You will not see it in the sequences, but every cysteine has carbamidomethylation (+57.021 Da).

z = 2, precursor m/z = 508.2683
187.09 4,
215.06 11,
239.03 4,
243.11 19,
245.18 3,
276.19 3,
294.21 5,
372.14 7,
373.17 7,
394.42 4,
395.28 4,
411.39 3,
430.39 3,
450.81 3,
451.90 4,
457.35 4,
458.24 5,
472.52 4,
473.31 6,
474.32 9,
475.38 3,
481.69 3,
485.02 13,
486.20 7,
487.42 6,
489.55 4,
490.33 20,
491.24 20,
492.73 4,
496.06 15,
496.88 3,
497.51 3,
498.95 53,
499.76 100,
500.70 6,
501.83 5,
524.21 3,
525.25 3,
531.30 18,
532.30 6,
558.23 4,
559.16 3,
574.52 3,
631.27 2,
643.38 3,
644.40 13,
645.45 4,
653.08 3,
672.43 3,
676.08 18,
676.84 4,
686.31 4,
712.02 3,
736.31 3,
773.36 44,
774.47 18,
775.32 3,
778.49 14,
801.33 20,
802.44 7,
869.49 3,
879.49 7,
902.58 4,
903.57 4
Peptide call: IEEIGTPEK
Conf.: very strong
Mods: none
Formula: C44H74N10O17
Calculated monoisotopic mass: 1014.5233 Da
Precursor mass error: -1.3 ppm
Intensity explained: 37%
Protein's organism: Ceratopteris richardii
Order not shown by the fragments: I1-E2
Interpreted peaks: 215.06 is a2; 243.11 is b2; 276.19 is y2; 372.14 is b3; 373.17 is y3; 474.32 is y4; 475.38 is y4 M+1; 498.95 is p-H2O^2; 524.21 is b5-H2O; 531.30 is y5; 532.30 is y5 M+1; 643.38 is b6; 644.40 is y6; 645.45 is y6 M+1; 773.36 is y7; 774.47 is y7 M+1; 869.49 is b8

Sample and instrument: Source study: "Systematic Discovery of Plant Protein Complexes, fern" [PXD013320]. The sample was taken from Ceratopteris richardii. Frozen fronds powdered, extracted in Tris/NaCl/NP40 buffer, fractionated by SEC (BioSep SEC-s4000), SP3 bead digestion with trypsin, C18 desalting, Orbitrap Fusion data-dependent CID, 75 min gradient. Enzymatic digestion was performed using trypsin. The measurements were made on Orbitrap Fusion. Low-resolution MS/MS; allow 0.5 m/z on fragment masses.